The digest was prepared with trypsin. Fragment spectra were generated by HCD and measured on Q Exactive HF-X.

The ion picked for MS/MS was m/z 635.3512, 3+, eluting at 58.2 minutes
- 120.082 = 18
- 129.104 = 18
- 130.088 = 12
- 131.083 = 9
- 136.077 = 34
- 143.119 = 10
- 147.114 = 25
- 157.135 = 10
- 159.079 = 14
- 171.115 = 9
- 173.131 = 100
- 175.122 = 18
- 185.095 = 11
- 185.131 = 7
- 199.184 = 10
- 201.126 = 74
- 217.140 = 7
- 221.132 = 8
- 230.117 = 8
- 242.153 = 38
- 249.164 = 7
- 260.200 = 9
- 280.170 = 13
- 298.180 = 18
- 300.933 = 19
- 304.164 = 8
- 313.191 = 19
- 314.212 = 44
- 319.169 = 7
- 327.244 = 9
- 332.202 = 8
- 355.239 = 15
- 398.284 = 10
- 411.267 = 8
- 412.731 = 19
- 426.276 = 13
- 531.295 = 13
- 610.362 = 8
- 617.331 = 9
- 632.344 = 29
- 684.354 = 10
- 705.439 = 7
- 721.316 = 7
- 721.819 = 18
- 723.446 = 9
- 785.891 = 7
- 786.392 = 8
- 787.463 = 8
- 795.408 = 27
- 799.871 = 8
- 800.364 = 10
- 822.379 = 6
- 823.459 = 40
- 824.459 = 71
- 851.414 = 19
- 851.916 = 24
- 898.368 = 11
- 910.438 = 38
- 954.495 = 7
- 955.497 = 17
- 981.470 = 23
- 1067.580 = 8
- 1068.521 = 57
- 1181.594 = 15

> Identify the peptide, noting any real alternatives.
AGIIAPSILSADYTNLER (very strong, 99%)

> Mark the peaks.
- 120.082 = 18 [?]
- 129.104 = 18 [?]
- 130.088 = 12 [?]
- 131.083 = 9 [?]
- 136.077 = 34 [imm. Y]
- 143.119 = 10 [?]
- 147.114 = 25 [?]
- 157.135 = 10 [?]
- 159.079 = 14 [?]
- 171.115 = 9 [?]
- 173.131 = 100 [?]
- 175.122 = 18 [y1]
- 185.095 = 11 [?]
- 185.131 = 7 [?]
- 199.184 = 10 [?]
- 201.126 = 74 [?]
- 217.140 = 7 [?]
- 221.132 = 8 [?]
- 230.117 = 8 [?]
- 242.153 = 38 [b3]
- 249.164 = 7 [?]
- 260.200 = 9 [?]
- 280.170 = 13 [internal PSI-H2O]
- 298.180 = 18 [internal PSI]
- 300.933 = 19 [?]
- 304.164 = 8 [y2]
- 313.191 = 19 [?]
- 314.212 = 44 [internal SIL]
- 319.169 = 7 [?]
- 327.244 = 9 [a4]
- 332.202 = 8 [?]
- 355.239 = 15 [b4]
- 398.284 = 10 [?]
- 411.267 = 8 [internal PSIL]
- 412.731 = 19 [?]
- 426.276 = 13 [b5]
- 531.295 = 13 [y4]
- 610.362 = 8 [b7]
- 617.331 = 9 [?]
- 632.344 = 29 [y5]
- 684.354 = 10 [?]
- 705.439 = 7 [b8-H2O]
- 721.316 = 7 [?]
- 721.819 = 18 [?]
- 723.446 = 9 [b8]
- 785.891 = 7 [?]
- 786.392 = 8 [?]
- 787.463 = 8 [?]
- 795.408 = 27 [y6]
- 799.871 = 8 [?]
- 800.364 = 10 [?]
- 822.379 = 6 [?]
- 823.459 = 40 [?]
- 824.459 = 71 [?]
- 851.414 = 19 [?]
- 851.916 = 24 [?]
- 898.368 = 11 [?]
- 910.438 = 38 [y7]
- 954.495 = 7 [?]
- 955.497 = 17 [?]
- 981.470 = 23 [y8]
- 1067.580 = 8 [?]
- 1068.521 = 57 [?]
- 1181.594 = 15 [y10]

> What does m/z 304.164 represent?
What appears at m/z 304.164 is y2, namely the last 2 residues (ER), charge 1+.

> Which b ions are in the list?
b3, b4, b5, b7 and b8.